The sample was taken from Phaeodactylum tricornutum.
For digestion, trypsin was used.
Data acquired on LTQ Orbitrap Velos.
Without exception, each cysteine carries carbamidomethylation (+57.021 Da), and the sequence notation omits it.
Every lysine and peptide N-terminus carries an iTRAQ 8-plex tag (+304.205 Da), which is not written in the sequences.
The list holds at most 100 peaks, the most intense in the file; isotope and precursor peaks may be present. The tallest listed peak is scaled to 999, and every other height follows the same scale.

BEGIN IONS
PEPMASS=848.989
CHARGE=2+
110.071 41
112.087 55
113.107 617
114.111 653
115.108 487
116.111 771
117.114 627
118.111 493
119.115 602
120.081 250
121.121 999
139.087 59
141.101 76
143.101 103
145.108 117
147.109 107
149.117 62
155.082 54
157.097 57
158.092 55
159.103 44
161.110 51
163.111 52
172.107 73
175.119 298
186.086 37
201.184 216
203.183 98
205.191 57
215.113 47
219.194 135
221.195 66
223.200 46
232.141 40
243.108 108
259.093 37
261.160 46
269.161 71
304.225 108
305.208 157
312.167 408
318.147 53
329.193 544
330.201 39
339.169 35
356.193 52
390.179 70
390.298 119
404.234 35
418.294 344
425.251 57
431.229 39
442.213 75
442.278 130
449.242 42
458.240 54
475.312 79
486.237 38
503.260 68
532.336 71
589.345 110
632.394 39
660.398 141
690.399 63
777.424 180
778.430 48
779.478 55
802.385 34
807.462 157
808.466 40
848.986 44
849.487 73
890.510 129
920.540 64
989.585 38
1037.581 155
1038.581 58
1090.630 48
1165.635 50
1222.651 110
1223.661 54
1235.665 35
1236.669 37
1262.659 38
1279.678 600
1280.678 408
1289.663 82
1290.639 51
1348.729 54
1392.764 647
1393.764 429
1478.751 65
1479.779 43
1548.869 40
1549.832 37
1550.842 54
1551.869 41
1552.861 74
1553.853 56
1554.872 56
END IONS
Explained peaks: 112.087 immonium R-NH3, 113.107 tag reporter, 114.111 tag reporter, 115.108 tag reporter, 116.111 tag reporter, 117.114 tag reporter, 118.111 tag reporter, 119.115 tag reporter, 121.121 tag reporter, 155.082 PG internal, 158.092 y1-NH3, 175.119 y1, 186.086 GQ internal, 215.113 y2-NH3, 232.141 y2, 243.108 GGQ internal, 261.160 FL internal, 312.167 y3-NH3, 329.193 y3, 390.179 GGQF internal, 390.298 a1, 418.294 b1, 425.251 y4-NH3, 442.278 y4, 449.242 FLST internal, 475.312 b2, 532.336 b3, 589.345 y5, 660.398 b4, 690.399 y6, 777.424 y7, 778.430 y7 isotope, 807.462 b5, 808.466 b5 isotope, 848.986 prec 2+, 849.487 prec 2+ isotope, 890.510 y8, 920.540 b6, 989.585 b7-H2O, 1037.581 y9, 1038.581 y9 isotope, 1090.630 b8-H2O, 1165.635 y10, 1222.651 y11, 1223.661 y11 isotope, 1262.659 y12-NH3, 1279.678 y12, 1280.678 y12 isotope
Best hit: IGGQFLSTFLPGR (high)
PTMs: only the fixed ones; Elemental formula: C72[13C]7H125N20[15N]O20; Explained intensity: 70%; Bonds covered: 12 of 12; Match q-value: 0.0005; From protein: aspartate transaminase (AAT_1, B7G9Y7); Position in protein: 139-151; Precursor neutral mass: 1695.963 Da; Order taken from the database: none